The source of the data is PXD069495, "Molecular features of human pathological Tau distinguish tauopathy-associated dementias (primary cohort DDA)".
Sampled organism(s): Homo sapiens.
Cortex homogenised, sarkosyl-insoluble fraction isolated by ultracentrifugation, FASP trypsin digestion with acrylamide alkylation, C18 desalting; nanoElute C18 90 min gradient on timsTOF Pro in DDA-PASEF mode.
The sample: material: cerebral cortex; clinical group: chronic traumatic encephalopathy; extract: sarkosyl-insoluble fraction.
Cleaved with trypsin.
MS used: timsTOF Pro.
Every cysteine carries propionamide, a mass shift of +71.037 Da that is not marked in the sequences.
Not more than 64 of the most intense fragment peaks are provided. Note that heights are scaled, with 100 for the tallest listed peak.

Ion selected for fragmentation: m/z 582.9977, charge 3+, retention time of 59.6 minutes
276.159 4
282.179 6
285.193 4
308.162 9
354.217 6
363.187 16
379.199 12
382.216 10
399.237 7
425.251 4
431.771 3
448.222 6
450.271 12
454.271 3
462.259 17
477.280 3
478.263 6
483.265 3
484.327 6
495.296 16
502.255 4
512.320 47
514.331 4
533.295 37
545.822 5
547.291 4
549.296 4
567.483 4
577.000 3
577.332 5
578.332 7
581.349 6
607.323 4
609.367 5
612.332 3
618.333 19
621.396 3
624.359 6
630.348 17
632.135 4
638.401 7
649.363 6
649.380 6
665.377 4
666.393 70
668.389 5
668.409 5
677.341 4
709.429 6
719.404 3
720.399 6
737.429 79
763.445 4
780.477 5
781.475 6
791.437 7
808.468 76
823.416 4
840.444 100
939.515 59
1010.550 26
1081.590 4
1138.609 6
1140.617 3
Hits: {"KGVNLPGAAVD(-18.01)LPAVSEK": "90%"}
Mods: dehydration on D11
Formula: C78H131N21O24
Monoisotopic mass: 1745.9676 Da
Error: +2.1 ppm
Intensity explained: 82%
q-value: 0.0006
Protein match: Pyruvate kinase PKM (PKM, P14618)
Protein's organism: Homo sapiens
Observed mass: 1745.971 Da
What each peak is:
276.159 → y2
363.187 → y3
462.259 → y4
533.295 → y5
630.348 → y6
840.444 → y8
939.515 → y9
1010.550 → y10
1081.590 → y11
1138.609 → y12
618.333 → y13^2+
285.193 → b3
399.237 → b4
512.320 → b5
609.367 → b6
666.393 → b7
737.429 → b8
808.468 → b9
454.271 → b10^2+
612.332 → y6-H2O
823.416 → y8-NH3
495.296 → b5-NH3
649.363 → b7-NH3
720.399 → b8-NH3
791.437 → b9-NH3
484.327 → a5
638.401 → a7
780.477 → a9
577.000 → p-H2O^3+
282.179 → LPA internal
308.162 → D(-18.01)LP internal
379.199 → D(-18.01)LPA internal
577.332 → p-H2O^3+ 13C